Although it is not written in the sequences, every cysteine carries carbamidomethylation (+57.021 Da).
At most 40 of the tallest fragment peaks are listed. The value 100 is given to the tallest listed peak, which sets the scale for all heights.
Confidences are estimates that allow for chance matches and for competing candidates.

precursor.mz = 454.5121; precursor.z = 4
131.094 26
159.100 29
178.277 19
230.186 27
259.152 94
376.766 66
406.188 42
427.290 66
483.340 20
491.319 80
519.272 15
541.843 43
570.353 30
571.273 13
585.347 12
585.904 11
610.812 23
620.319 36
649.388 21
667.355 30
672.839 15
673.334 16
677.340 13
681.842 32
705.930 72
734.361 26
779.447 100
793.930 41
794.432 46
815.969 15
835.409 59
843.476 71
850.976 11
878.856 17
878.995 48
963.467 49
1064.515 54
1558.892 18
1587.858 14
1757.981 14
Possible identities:
* VLRPLRTQTGGTIM[Oxidation]AGK, 0.99
Mods: oxidation on M14
Backbone bonds with an ion: 13 of 16
From protein: Histone deacetylase 11 (Hdac11, Q91WA3)
Residues whose order the peaks leave open: V1-L2, R3-P4, A15-G16
Peaks accounted for:
779.45,c14++
259.15,z3
491.32,c8++
705.93,c13++
843.48,c16++
376.77,c6++
427.29,c7++
835.41,z9
1064.52,z11
963.47,z10
794.43,z15++ M+1
541.84,c9++
406.19,z4
793.93,z15++
620.32,z6
570.35,c10++
667.36,z13++
230.19,c2
131.09,z1
734.36,z8
610.81,z12++
649.39,c12++
483.34,c4
519.27,z5
1587.86,z15+H
677.34,z7

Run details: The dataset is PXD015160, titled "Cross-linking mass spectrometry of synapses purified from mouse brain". The sample derives from Mus musculus. The sample: material: hippocampal synaptosomes; treatment: DSSO cross-linking. Proteins were cut into peptides with trypsin. The spectra come from LTQ Orbitrap, and fragmentation was by ETD.